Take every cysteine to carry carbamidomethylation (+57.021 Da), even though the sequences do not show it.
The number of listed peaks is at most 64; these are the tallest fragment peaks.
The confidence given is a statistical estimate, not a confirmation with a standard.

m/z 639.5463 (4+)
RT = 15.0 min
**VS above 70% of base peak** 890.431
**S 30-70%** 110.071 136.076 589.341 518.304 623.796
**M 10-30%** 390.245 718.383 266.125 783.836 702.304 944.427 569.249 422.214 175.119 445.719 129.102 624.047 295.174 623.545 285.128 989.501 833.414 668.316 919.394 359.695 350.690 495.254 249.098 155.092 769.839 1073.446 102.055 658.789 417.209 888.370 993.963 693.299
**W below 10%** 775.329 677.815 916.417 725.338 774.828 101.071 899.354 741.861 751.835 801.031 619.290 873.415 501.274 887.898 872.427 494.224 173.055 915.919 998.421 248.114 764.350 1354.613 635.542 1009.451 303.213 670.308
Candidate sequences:
* HQGVM(+15.99)VGM(+31.99)GQKDSYVGDEAQSKR 90%
Explained intensity: 90%
Order taken from the database: H1-Q2, G3-V4, G9-Q10
Peak labels: 175.119 [y1], 303.213 [y2], 390.245 [y3], 518.304 [y4], 589.341 [y5], 295.174 [y5^2+], 718.383 [y6], 359.695 [y6^2+], 833.414 [y7], 417.209 [y7^2+], 890.431 [y8], 445.719 [y8^2+], 989.501 [y9], 495.254 [y9^2+], 1354.613 [y12], 677.815 [y12^2+], 741.861 [y13^2+], 915.919 [y16^2+], 944.427 [y17^2+], 993.963 [y18^2+], 266.125 [b2], 422.214 [b4], 569.249 [b5], 285.128 [b5^2+], 668.316 [b6], 725.338 [b7], 888.370 [b8], 1073.446 [b10], 658.789 [b12^2+], 702.304 [b13^2+], 783.836 [b14^2+], 919.394 [b17^2+], 501.274 [y4-17], 350.690 [y6-18^2+], 872.427 [y8-18], 248.114 [b2-18], 249.098 [b2-17], 1009.451 [b10-64], 693.299 [b13-18^2+], 774.828 [b14-18^2+], 775.329 [b14-17^2+], 623.545 [p-64^4+], 173.055 [int GD], 494.224 [int KDSY], 101.071 [imm. Q], 102.055 [imm. E], 110.071 [imm. H], 136.076 [imm. Y], 623.796 [p-64^4+ isotope], 624.047 [p-64^4+ 2nd isotope], 916.417 [y16^2+ isotope]

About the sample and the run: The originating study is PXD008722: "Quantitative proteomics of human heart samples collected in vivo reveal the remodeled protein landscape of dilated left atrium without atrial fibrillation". Sample organism: Homo sapiens. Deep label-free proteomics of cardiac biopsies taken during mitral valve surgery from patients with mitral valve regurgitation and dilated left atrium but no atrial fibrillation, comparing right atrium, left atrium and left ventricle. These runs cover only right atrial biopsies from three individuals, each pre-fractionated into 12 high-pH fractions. Protein cleavage by trypsin. The measurements used Q Exactive as the mass spectrometer and HCD for fragmentation.